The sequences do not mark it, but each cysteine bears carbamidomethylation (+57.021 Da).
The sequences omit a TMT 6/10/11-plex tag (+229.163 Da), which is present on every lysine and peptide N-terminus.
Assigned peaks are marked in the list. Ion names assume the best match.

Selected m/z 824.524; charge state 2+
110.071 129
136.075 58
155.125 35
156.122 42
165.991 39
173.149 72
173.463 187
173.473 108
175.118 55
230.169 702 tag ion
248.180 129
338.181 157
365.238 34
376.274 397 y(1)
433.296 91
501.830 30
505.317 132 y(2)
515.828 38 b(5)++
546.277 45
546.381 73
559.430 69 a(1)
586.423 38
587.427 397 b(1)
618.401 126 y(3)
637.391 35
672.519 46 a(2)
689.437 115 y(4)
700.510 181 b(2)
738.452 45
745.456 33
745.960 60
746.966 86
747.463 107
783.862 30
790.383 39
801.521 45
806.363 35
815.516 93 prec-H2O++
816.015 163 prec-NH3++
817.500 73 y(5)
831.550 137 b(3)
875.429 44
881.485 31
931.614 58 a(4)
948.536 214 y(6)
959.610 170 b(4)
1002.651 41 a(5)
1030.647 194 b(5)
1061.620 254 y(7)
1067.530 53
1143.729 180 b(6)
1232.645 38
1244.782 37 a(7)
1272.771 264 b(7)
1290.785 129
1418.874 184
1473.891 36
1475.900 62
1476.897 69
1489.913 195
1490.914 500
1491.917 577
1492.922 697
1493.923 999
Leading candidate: KIMQALEK
Conf.: very high
Not ruled out: nothing close
Formula: C66[13C]12H137N14[15N]3O18S; Matched intensity: 43%; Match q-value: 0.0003; Organism: Chaetomium thermophilum; Residues whose order the peaks leave open: none

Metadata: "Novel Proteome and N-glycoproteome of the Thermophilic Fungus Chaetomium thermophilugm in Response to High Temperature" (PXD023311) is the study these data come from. Organism of origin: Thermochaetoides thermophila. Experimental condition: strain: CGMCC 3.17990; material: mycelium; medium: CCM medium; time: 3 days growth; temperature: 30, 50 and 55 °C mixed in one TMT set; fraction: 7. Cleavage enzyme: trypsin. Mass spectrometer: Q Exactive Plus. Fragmentation method: HCD.